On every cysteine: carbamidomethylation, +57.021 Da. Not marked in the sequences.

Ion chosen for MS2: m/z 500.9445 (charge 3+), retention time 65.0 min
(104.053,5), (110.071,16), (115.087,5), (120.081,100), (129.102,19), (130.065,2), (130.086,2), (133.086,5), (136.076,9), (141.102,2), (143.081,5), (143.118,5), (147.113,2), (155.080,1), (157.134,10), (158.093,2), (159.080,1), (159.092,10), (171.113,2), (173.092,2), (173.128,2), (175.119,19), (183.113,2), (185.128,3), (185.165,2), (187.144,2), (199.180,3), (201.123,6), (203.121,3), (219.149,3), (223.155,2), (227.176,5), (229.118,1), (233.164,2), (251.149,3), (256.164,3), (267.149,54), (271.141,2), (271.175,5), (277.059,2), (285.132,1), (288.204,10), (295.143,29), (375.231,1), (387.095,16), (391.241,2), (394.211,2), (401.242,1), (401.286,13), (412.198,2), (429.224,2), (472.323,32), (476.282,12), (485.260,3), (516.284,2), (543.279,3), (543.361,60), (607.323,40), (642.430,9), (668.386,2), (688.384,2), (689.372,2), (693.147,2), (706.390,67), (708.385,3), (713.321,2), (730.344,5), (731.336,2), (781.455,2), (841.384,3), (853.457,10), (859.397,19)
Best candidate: WK(gg)TAEEVAALIR [0.99]
Formula: C67H109N19O20
Precursor mass error: +1.4 ppm
Share of listed intensity explained: 34%
Protein match: Pre-mRNA-processing-splicing factor 8 (Prpf8, Q99PV0)
Residues: 1839-1850
Organism: Mus musculus
Observed mass: 1499.812 Da
Order not fixed by the main ion series: W1-K2, T3-E5
Assigned peaks:
* 158.093 = y1-NH3+
* 159.092 = imm(W)
* 175.119 = y1+
* 256.164 = internal-AAL
* 271.175 = y2-NH3+
* 288.204 = y2+
* 401.286 = y3+
* 412.198 = b2-NH3+
* 429.224 = b2+
* 472.323 = y4+
* 543.361 = y5+
* 607.323 = b10++
* 642.430 = y6+
* 713.321 = b5-NH3+
* 730.344 = b5+
* 841.384 = b6-H2O+
* 859.397 = b6+

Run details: The sample is from Mus musculus. Experimental condition: material: macrophages; treatment: lipopolysaccharide; extract: K-ε-GG ubiquitin remnant peptide enrichment. Digestion: trypsin. Mass spectrometer: Q Exactive. Fragmentation method: HCD.